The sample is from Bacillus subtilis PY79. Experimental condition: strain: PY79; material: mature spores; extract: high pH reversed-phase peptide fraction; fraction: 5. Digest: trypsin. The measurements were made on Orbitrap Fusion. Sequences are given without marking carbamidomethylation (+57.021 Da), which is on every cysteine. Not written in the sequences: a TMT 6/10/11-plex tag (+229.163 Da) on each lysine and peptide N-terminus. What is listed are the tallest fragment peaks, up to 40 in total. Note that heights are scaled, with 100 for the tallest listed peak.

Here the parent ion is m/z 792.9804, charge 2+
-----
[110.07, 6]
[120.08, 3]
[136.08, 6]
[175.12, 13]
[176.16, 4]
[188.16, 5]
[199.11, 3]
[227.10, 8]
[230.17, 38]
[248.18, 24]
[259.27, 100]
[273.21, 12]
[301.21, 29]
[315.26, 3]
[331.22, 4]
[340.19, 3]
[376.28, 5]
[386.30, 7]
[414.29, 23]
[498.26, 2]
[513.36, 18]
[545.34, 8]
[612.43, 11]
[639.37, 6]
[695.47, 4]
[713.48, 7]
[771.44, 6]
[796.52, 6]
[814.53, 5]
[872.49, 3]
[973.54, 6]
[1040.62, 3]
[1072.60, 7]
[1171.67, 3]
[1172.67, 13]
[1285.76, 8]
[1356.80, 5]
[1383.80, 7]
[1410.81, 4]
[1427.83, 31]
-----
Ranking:
1. AIVVTTPEISAVR (firm)
Chemical formula: C68[13C]4H126N17[15N]O21; Mass error: +0.8 ppm; From protein: Septum site-determining protein MinD (minD, Q01464); Location: 139-151; Taxon: Bacillus subtilis; Measured neutral mass: 1583.946 Da
Marked peaks: y1 = 175.12, y5 = 545.34, y7 = 771.44, y8 = 872.49, y9 = 973.54, y10 = 1072.60, y11 = 1171.67, b1 = 301.21, b2 = 414.29, b3 = 513.36, b4 = 612.43, b5 = 713.48, b6 = 814.53, b8 = 1040.62, b5-H2O = 695.47, b6-H2O = 796.52, a1 = 273.21, a2 = 386.30, PEI internal = 340.19, PEISA internal = 498.26, whole tag = 230.17